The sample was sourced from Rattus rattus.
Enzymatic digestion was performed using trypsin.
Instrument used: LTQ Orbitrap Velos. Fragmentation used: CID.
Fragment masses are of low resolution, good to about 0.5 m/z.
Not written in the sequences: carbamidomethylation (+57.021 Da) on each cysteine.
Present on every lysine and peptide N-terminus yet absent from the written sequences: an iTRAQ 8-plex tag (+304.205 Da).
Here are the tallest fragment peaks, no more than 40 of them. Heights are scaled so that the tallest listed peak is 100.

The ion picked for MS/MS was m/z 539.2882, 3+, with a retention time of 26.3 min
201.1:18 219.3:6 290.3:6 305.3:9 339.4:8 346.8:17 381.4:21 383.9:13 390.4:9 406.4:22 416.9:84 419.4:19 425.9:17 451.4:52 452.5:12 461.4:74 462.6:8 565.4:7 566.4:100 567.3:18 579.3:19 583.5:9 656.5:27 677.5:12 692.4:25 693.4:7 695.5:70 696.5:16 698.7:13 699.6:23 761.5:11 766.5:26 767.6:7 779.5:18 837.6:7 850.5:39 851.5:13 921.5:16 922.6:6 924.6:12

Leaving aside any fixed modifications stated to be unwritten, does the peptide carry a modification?
No, none.

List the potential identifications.
- NCLSAAEDK (99%)

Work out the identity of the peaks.
  451.4 y1
  566.4 y2
  695.5 y3
  766.5 y4
  383.9 y4²⁺
  837.6 y5
  924.6 y6
  579.3 b2
  290.3 b2²⁺
  692.4 b3
  779.5 b4
  390.4 b4²⁺
  850.5 b5
  425.9 b5²⁺
  921.5 b6
  461.4 b6²⁺
  583.5 b8²⁺
  677.5 y3-H2O
  761.5 b4-H2O
  381.4 b4-H2O²⁺
  416.9 b5-H2O²⁺
  419.4 b1 or y5²⁺
  452.5 y1 13C
  567.3 y2 13C
  693.4 b3 13C
  696.5 y3 13C
  767.6 y4 13C
  851.5 b5 13C
  922.6 b6 13C

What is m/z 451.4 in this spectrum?
m/z 451.4 is identified as y1, representing the last residue (K), charge 1+.

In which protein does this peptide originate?
Core histone macro-H2A (Macroh2a2, B1WC28, Rattus norvegicus), residues 296 to 304 (not unique: other genes encoding it, 1).